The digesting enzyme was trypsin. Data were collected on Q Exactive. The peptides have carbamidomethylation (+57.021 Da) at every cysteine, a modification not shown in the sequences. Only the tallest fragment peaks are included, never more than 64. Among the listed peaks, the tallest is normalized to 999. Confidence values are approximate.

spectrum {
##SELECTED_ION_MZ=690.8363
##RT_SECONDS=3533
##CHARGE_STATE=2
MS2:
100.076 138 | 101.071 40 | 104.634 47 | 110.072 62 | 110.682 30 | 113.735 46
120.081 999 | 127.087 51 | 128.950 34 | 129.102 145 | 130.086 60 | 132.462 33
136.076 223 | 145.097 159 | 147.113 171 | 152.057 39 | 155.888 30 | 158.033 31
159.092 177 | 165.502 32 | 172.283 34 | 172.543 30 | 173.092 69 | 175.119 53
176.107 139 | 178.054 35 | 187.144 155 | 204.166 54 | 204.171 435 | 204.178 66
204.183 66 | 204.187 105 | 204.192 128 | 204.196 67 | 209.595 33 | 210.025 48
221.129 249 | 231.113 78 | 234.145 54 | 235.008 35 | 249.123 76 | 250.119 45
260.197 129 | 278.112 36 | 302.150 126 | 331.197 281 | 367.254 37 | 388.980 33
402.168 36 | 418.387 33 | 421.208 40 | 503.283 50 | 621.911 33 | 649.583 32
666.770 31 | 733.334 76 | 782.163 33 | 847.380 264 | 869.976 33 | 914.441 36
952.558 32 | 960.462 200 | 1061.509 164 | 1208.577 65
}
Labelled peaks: 147.113 [y1], 260.197 [y2], 503.283 [y4], 733.334 [y6], 847.380 [y7], 960.462 [y8], 1061.509 [y9], 1208.577 [y10], 173.092 [b2], 421.208 [b4], 129.102 [y1-18], 130.086 [y1-17], 302.150 [b3-18], 145.097 [a2], 221.129 [int(TF-28)], 231.113 [int(TF-18)], 249.123 [int(TF)], 120.081 [immonium F]
Likeliest peptide: ATFTLNDDNELK
Reliability: 99%
Modifications: none; Intensity explained: 49%; Cleavages seen: 8 of 11; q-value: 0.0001; Order not fixed by the main ion series: A1-T2, N9-E10